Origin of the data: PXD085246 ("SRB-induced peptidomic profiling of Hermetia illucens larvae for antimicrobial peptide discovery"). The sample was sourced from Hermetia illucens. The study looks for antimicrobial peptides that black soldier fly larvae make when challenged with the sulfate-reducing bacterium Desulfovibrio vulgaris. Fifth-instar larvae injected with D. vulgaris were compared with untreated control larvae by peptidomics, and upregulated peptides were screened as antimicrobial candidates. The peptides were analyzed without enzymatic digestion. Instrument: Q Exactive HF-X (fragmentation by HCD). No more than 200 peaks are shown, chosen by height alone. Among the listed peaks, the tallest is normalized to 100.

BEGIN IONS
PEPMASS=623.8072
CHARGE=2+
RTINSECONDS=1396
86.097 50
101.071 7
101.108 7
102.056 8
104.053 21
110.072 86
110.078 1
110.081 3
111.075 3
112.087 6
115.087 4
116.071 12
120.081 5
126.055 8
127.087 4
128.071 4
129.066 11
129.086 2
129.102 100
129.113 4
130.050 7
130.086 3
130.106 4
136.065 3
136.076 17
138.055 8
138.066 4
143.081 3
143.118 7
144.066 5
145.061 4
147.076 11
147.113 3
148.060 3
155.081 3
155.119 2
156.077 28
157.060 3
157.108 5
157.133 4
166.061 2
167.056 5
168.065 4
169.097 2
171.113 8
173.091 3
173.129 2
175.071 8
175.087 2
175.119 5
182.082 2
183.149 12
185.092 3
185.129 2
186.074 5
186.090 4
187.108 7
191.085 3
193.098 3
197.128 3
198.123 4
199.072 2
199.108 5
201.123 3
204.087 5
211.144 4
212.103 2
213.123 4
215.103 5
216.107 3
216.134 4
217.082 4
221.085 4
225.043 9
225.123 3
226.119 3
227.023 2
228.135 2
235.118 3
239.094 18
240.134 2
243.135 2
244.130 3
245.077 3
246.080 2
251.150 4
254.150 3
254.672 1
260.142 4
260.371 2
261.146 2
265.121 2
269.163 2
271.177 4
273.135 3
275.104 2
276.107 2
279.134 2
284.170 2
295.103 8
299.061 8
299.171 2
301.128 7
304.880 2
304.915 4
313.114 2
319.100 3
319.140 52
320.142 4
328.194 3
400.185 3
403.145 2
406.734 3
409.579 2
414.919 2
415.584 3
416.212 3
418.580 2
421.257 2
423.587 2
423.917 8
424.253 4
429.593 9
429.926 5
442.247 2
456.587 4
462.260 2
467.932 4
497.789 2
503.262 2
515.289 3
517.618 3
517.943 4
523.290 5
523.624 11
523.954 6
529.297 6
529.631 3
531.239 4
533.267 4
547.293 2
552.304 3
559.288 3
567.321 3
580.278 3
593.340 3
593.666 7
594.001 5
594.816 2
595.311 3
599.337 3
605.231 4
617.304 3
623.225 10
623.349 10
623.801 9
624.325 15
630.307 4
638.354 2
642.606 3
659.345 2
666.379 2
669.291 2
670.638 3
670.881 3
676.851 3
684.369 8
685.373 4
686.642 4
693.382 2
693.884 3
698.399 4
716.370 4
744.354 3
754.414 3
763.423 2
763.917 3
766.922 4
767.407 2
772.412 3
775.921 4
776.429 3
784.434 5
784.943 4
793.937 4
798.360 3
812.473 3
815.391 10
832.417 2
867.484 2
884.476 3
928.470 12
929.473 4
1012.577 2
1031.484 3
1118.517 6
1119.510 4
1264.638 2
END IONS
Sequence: KSEADVNAIHY (prob. 99%)
Mods: none
Calculated monoisotopic mass: 1245.5990 Da
Error: +0.7 ppm
Explained intensity: 29%
Cleavages seen: 9 of 10
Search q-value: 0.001
Source protein: Uncharacterized protein (HERILL_LOCUS7955, A0A7R8UQI8)
Position in protein: 701-711
Organism: Hermetia illucens
Order not shown by the fragments: E3-A4
Interpreted peaks: 86.097: Imm-L/I; 101.108: a1; 102.056: Imm-E; 110.072: Imm-H; 111.075: Imm-H M+1; 136.076: Imm-Y; 182.082: y1; 198.123: b2-H2O; 199.108: b2-NH3; 216.134: b2; 299.171: NAI internal; 301.128: y2-H2O; 319.140: y2; 320.142: y2 M+1; 403.145: SEAD internal; 416.212: b4; 503.262: y4; 531.239: b5; 533.267: b10 2+; 617.304: y5; 623.801: precursor 2+; 630.307: b6; 716.370: y6; 744.354: b7; 798.360: b8-NH3; 815.391: b8; 928.470: b9; 929.473: b9 M+1; 1031.484: y9; 1118.517: y10; 1119.510: y10 M+1